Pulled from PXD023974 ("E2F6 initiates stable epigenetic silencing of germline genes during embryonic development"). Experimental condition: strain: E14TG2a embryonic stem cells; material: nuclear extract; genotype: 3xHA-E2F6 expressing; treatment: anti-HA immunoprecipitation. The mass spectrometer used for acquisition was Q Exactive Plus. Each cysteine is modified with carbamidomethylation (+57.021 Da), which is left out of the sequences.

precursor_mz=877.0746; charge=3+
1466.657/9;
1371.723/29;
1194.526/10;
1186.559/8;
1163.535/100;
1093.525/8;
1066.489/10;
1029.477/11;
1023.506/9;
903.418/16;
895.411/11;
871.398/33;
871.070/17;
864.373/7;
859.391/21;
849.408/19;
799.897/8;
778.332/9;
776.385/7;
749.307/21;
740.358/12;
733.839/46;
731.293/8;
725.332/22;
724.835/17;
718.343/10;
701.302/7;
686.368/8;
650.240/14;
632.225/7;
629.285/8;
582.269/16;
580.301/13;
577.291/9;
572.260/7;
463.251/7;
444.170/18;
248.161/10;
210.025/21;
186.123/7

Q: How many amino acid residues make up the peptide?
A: Peptide length = 21 residues.

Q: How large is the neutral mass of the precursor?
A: The calculation (m/z − 1.00728) × 3 returns 2628.202 Da.

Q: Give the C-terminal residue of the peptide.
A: K, lysine.

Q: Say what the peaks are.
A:
248.161  y2 +TK
463.251  y4 +SQ
577.291  y5 +N
740.358  y6 +Y
903.418  y7 +Y
1066.489  y8 +Y
1163.535  y9 +P
582.269  y9(2+)
718.343  y12(2+) +SGK
1029.477  y17(2+)
1093.525  y18(2+) +K
1186.559  y19(2+) +W
444.170  b3 +CPW
572.260  b4 +K
701.302  b5 +E
864.373  b6 +Y
1194.526  b9 +KSD
1466.657  b12 +SGK
733.839  b12(2+)
724.835  b12-H2O(2+)
725.332  b12-NH3(2+)
871.070  precursor-H2O(3+)
871.398  precursor-NH3(3+)
186.123  int. GK

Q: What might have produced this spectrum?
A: CPWKEYKSDSGKPYYYNSQTK
Est. probability: 0.99

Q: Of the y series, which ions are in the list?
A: y2, y4, y5, y6, y7, y8, y9, y12, y17, y18 and y19.

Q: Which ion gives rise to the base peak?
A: The ion y9 accounts for m/z 1163.535: the last 9 residues (PYYYNSQTK), charge 1+.